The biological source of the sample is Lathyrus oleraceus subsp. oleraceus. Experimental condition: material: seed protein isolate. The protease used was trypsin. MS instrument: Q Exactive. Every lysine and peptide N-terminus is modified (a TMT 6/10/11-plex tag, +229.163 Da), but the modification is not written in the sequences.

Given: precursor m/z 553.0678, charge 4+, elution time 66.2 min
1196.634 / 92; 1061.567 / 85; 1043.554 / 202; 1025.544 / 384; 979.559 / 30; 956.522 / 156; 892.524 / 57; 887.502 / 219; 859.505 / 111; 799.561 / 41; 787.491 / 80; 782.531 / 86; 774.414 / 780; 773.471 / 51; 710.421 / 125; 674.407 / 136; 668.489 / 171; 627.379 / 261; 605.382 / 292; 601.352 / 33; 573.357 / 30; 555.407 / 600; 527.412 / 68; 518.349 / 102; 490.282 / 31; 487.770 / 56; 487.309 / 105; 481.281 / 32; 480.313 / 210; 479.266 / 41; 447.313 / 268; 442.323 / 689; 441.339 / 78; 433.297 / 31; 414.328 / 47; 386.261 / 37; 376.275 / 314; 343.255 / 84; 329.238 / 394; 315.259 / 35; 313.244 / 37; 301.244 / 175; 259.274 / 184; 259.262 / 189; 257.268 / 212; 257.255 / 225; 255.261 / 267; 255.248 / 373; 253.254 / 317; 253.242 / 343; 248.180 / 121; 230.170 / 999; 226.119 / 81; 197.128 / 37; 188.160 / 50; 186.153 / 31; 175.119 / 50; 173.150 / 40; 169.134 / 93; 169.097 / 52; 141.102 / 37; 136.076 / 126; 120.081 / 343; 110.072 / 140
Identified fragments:
110.072 imm. H
120.081 imm. F
136.076 imm. Y
230.170 intact tag
315.259 a1
343.255 b1
376.275 y1
447.313 y2
480.313 b2
487.770 b6^2
518.349 y3
605.382 y4
627.379 b3
710.421 b4-CH4SO
774.414 b4
859.505 a5
887.502 b5
956.522 b6-H2O
1043.554 b7-H2O
1061.567 b7
Putative IDs:
* IHFM(ox)LSSYAPVISAAK | 99%
Mass error: +1.7 ppm; Bonds covered: 11 of 15; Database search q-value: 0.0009; Measured neutral mass: 2208.242 Da